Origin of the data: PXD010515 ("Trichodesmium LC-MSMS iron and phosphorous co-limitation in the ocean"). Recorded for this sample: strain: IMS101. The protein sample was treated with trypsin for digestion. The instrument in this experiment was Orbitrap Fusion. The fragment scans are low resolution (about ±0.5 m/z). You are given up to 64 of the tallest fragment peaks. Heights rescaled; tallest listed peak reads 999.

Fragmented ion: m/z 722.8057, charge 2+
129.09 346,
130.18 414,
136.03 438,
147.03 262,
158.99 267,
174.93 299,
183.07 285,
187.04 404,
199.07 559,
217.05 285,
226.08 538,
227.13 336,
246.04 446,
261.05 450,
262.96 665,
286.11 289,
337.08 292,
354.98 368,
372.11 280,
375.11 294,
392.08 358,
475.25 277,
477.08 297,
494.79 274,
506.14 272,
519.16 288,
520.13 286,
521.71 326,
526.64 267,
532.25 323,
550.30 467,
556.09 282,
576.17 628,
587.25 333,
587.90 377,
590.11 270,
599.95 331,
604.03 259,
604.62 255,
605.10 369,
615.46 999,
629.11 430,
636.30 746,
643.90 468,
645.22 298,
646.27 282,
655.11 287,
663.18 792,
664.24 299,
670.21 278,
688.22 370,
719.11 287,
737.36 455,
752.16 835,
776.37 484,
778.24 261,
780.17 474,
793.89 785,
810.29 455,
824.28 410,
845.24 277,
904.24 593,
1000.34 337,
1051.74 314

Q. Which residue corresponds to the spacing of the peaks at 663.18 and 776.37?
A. The match is leucine or isoleucine (L/I): gap 113.19, residue mass 113.08.

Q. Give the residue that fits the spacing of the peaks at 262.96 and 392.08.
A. The residue matching the gap of 129.12 is glutamate (E), residue mass 129.04.

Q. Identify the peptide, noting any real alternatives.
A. M[Oxidation]DENYLSWENK (99%)

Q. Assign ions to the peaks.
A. [(136.03, "Imm-Y"), (147.03, "y1"), (158.99, "Imm-W"), (261.05, "y2"), (262.96, "b2"), (372.11, "y3-H2O"), (392.08, "b3"), (506.14, "b4"), (576.17, "y4"), (645.22, "y5-H2O"), (663.18, "y5"), (664.24, "y5 iso1"), (776.37, "y6")]

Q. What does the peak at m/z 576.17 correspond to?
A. Ion: y4. m/z: 576.17. Corresponds to the last 4 residues (WENK), charge 1+.